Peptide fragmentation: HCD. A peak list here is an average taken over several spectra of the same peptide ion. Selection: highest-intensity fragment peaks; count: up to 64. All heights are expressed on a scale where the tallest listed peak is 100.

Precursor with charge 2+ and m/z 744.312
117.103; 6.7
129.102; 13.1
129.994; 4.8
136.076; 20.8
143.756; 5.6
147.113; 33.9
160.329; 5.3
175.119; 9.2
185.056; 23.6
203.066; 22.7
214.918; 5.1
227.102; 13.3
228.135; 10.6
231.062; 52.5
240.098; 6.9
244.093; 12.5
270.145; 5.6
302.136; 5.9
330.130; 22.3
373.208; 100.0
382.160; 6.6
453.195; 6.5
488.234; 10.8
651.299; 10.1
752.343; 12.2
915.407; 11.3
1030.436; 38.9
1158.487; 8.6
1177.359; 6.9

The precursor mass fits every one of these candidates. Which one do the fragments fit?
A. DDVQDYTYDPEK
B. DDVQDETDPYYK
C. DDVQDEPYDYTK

Final answer: A, DDVQDYTYDPEK.

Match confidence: 99%
Ions assigned:
- 373.208: y3
- 231.062: b2
- 1030.436: y8
- 147.113: y1
- 203.066: a2
- 330.130: b3
- 136.076: imm. Y
- 227.102: internal-PE
- 129.102: y1-H2O
- 244.093: internal-QD
- 752.343: y6
- 915.407: y7
- 488.234: y4
- 228.135: internal-VQ
- 651.299: y5
- 1158.487: y9
- 302.136: a3